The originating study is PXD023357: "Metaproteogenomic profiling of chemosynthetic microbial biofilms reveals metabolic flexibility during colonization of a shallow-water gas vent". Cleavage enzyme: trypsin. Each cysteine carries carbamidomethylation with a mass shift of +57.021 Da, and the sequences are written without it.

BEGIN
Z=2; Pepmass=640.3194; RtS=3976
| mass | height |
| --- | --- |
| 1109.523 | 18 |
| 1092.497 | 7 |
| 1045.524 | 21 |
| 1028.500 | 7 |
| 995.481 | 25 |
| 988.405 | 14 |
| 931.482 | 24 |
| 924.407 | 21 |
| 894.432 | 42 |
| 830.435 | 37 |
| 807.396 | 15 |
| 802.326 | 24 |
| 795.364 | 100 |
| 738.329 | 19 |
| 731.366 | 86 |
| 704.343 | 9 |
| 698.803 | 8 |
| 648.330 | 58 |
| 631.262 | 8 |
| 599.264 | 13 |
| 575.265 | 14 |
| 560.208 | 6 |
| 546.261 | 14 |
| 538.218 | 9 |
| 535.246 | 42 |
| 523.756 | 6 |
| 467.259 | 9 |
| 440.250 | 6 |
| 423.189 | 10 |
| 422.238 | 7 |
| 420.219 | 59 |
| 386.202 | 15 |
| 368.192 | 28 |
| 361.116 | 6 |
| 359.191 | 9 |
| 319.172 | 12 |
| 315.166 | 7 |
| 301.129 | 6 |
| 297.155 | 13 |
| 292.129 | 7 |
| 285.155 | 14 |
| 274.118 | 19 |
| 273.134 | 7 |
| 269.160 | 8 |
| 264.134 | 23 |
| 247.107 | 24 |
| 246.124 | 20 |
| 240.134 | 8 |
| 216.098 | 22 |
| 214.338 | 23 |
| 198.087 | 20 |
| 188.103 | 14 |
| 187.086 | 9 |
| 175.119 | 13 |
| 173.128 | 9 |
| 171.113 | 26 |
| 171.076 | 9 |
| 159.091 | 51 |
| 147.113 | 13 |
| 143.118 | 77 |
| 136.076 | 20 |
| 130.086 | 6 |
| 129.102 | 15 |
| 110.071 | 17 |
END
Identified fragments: 175.12 y1, 319.17 y3, 420.22 y4, 535.25 y5, 648.33 y6, 795.36 y7, 894.43 y8, 995.48 y9, 1109.52 y10, 171.11 b2, 285.16 b3, 386.20 b4, 731.37 y7-CH4SO, 830.44 y8-CH4SO, 931.48 y9-CH4SO, 1045.52 y10-CH4SO, 1092.50 y10-NH3, 546.26 y10-H2O^2, 368.19 b4-H2O, 467.26 b5-H2O, 143.12 a2, 188.10 NT-CO internal, 198.09 NT-H2O internal, 216.10 NT internal, 297.16 NTV-H2O internal, 315.17 NTV internal
Potential peptides:
  GINTVM(+15.99)LDTGSR, confident
Modified residues: oxidation on M6
Formula: C51H90N16O20S
Monoisotopic mass: 1278.6238 Da
Precursor error: +0.3 ppm
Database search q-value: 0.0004
Residues the ladder does not order: G1-I2, G10-S11